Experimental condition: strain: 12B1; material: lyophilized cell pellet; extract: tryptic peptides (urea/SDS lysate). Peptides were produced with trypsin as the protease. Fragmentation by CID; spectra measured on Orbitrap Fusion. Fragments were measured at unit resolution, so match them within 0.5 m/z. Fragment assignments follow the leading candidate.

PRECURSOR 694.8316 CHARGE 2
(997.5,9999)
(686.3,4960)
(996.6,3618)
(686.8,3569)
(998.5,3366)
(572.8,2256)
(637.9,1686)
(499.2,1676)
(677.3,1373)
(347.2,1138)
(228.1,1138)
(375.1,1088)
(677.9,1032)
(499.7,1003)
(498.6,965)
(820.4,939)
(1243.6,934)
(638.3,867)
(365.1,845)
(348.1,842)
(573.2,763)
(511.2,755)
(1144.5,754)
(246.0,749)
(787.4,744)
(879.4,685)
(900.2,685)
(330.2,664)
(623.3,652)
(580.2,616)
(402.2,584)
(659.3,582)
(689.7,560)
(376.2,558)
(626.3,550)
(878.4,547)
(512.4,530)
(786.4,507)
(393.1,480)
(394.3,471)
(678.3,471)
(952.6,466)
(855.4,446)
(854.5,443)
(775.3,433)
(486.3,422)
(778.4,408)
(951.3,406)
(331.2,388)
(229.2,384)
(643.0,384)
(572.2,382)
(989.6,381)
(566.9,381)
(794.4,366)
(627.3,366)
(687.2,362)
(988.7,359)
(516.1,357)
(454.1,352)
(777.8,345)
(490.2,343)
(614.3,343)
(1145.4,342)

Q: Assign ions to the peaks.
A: 454.1 y4, 511.2 y5, 626.3 y6, 786.4 y7, 996.6 y9, 499.2 y9^2+, 393.1 b4, 490.2 b5, 878.4 b8, 375.1 b4-H2O, 228.1 b3-H2O or y2-H2O, 365.1 a4 or y3-H2O, 686.8 p-NH3^2+

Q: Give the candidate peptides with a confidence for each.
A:
1) SGTFPLC[Carbamidomethyl]DGAHVK (0.99)

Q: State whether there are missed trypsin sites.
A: None present.